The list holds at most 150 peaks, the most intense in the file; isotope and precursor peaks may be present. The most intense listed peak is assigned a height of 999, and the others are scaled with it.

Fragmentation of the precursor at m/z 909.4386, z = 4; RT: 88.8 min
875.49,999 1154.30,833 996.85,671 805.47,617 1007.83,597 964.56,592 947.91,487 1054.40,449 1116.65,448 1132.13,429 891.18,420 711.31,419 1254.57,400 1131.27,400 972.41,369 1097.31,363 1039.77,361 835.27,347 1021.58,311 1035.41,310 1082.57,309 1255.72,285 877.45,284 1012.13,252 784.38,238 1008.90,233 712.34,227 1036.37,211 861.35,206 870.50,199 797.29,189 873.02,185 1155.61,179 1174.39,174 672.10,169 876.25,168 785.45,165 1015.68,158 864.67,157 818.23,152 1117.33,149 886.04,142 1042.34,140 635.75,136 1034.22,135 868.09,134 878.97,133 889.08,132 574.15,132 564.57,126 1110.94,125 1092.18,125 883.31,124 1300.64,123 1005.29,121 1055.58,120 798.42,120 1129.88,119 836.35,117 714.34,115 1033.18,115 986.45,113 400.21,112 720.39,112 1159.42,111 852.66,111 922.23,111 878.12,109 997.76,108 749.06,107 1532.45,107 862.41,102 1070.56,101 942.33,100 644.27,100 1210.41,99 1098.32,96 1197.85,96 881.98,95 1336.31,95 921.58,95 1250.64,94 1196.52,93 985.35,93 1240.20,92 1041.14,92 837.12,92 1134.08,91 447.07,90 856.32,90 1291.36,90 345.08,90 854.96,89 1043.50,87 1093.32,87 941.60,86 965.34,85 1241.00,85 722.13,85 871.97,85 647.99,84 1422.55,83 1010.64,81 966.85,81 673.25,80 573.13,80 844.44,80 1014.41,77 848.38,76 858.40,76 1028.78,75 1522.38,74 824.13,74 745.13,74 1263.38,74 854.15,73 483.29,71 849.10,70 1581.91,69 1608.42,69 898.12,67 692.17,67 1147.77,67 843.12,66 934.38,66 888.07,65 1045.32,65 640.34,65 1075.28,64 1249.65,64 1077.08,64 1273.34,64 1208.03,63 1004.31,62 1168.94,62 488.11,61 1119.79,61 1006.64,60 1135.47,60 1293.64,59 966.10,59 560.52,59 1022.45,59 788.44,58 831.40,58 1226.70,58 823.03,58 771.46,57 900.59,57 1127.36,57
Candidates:
  KIEFEQFLPMMQAISNN[Deamidated]KDQGGYEDFVEGLR: 0.55
  KIEFEQFLPMMQAISN[Deamidated]NKDQGGYEDFVEGLR: 0.25
  KIEFEQFLPMMQAISNNKDQ[Deamidated]GGYEDFVEGLR: 0.15
Too few site-determining ions to place the modification firmly.
Observed mass: 3633.725 Da
Marked peaks for the first candidate:
b30+++ 1154.30
y26+++ 996.85
y8 or y17++ 964.56
b27+++ 1054.40
b29+++ 1116.65
y29+++ 1132.13
b23+++ 891.18
b22++ 1254.57
b25+++ 972.41
y27+++ 1039.77
y7 835.27
y18++ 1021.58
b8 1035.41
b17++ 1012.13
b8 isotope 1036.37
b13++ 797.29
y15++ 864.67
y23++ 1300.64
y7 isotope 836.35
y6 720.39
b7 922.23
b20++ 1197.85
b23++ 1336.31
y16++ 921.58
y3 345.08
y5 573.13
b10 1263.38
y9 1127.36

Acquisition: Proteins were cut into peptides with trypsin. The data were collected using CID fragmentation. Fragment tolerance: 0.5 m/z.